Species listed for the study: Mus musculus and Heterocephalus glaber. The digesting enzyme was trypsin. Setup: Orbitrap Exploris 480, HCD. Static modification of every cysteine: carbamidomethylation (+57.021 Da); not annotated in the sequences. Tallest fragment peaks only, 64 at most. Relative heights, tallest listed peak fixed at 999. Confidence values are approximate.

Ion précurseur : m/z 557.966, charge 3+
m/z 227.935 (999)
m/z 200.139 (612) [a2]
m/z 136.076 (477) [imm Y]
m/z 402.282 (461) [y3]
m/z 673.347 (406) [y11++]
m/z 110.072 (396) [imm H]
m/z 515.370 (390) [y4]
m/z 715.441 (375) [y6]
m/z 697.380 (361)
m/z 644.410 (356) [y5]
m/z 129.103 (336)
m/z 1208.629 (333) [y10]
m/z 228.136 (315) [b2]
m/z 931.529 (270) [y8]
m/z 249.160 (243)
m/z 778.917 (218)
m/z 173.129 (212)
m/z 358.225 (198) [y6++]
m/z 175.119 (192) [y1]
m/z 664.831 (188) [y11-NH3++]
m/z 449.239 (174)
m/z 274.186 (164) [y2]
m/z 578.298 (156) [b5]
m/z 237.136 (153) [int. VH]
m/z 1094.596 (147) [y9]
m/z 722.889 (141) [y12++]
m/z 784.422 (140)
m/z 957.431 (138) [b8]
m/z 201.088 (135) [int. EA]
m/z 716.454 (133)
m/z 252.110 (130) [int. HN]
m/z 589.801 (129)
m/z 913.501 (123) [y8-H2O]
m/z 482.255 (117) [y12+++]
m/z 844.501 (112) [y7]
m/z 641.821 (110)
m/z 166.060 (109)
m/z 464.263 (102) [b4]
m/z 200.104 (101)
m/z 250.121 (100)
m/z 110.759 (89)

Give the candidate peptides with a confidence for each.
NIVHNYSEAEIKVR [firm, 99%]